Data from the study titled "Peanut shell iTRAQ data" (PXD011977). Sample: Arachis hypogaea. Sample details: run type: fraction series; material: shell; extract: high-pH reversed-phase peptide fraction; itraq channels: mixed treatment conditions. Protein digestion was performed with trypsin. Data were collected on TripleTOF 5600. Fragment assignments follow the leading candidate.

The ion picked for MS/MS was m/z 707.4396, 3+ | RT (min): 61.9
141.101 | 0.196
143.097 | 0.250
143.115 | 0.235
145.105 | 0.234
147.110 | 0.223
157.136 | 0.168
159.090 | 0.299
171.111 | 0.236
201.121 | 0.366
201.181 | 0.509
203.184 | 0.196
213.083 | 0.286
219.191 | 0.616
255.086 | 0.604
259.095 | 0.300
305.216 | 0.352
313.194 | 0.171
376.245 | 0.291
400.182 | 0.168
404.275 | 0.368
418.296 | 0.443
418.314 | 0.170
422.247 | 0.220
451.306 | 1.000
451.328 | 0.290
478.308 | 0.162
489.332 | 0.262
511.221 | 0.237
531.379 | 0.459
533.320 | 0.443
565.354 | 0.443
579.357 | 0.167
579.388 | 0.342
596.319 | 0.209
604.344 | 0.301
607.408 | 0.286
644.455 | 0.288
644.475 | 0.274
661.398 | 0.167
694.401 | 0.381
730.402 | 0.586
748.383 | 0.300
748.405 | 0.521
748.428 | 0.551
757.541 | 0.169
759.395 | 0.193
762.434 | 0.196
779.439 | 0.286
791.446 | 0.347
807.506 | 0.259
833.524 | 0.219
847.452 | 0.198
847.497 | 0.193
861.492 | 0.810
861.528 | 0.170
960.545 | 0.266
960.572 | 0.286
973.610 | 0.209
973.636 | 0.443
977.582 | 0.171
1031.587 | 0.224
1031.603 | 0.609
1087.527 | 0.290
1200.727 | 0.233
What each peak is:
m/z 418.296: b1
m/z 451.306: y1
m/z 531.379: b2
m/z 565.354: y2
m/z 644.455: b3
m/z 694.401: y3
m/z 730.402: y11-17^2
m/z 757.541: b4
m/z 960.572: y6-17
m/z 973.636: b6
m/z 977.582: y6
m/z 1031.603: y7-17
m/z 1200.727: b9
Plausible peptides:
1. [iTRAQ8plex]-LILLTDVAGILENK[iTRAQ8plex] (high)
Mods: an iTRAQ 8-plex tag on the N-terminus and an iTRAQ 8-plex tag on K14
Molecular formula: C83[13C]14H170N22[15N]2O27
Calculated monoisotopic mass: 2119.3078 Da
Share of listed intensity explained: 27%
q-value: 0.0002
Precursor neutral mass: 2119.297 Da